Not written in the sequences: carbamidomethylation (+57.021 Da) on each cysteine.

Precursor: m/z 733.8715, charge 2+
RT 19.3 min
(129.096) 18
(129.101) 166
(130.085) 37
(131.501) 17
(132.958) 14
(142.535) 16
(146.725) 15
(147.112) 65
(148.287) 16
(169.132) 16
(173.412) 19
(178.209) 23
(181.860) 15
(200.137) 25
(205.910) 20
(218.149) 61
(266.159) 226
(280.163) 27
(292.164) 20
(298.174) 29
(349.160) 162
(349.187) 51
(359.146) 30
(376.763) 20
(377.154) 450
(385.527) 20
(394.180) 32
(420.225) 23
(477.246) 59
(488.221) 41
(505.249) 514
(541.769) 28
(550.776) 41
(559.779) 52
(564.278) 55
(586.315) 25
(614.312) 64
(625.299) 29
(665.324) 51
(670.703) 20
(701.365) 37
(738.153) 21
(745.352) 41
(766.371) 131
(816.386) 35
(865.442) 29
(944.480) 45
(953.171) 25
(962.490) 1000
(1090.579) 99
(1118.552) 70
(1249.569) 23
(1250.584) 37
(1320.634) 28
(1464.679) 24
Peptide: [Gln->pyro-Glu]-QQHKPVTTSGAMAK (confidence 99%)
Precursor error: -4.3 ppm
Matched intensity: 85%
Species: Flavobacterium johnsoniae
Precursor neutral mass: 1465.728 Da
Ion assignments: y1 147.112, y2 218.149, y3 349.187, y4 420.225, y5 477.246, y6 564.278, y7 665.324, y8 766.371, y9 865.442, y10 962.490, y11 1090.579, b3 377.154, b4 505.249, b6 701.365, b11 1118.552, b11++ 559.779, b12++ 625.299, b13 1320.634, y1-H2O 129.101, y1-NH3 130.085, y2-H2O 200.137, y10-H2O 944.480, b3-H2O 359.146, b4-NH3 488.221, b11-H2O++ 550.776, a3 349.160, int(HK) 266.159, int(PVT-H2O) 280.163, int(PVT) 298.174

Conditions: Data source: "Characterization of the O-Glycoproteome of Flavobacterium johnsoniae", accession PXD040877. This one is from Flavobacterium johnsoniae UW101. Recorded for this sample: strain: UW101; material: soluble fraction; extract: SDS-PAGE gel bands, trypsin digest. Digestion of the proteins employed trypsin. Acquired on Orbitrap Fusion Lumos.